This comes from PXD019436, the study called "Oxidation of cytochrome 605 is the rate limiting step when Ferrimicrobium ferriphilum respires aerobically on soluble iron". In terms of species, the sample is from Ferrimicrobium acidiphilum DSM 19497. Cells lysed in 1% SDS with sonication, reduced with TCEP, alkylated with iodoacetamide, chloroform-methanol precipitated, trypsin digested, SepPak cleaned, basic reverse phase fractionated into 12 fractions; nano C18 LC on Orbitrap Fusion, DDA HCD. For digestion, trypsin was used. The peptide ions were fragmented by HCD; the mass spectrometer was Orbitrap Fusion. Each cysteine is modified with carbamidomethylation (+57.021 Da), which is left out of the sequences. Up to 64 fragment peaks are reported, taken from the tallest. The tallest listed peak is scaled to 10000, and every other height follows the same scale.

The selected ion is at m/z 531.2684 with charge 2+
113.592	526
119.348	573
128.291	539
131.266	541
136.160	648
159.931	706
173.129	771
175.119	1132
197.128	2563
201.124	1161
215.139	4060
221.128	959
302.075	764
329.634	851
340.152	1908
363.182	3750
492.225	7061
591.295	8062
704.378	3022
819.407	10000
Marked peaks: 819.407: y7 | 591.295: y5 | 492.225: y4 | 215.139: a2 | 363.182: y3 | 704.378: y6 | 340.152: b3-H2O | 175.119: y1
Top hit: EIDLVEGMR
ID confidence: 99%
Mods: none
Elemental formula: C44H76N12O16S
Mass error: -0.0 ppm
Explained intensity: 79%
Bonds covered: 6 of 8
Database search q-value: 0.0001
Protein match: Chaperonin GroEL (groL2, A0A0D8FWT3)
Location: 184-192
Order taken from the database: E1-I2, G7-M8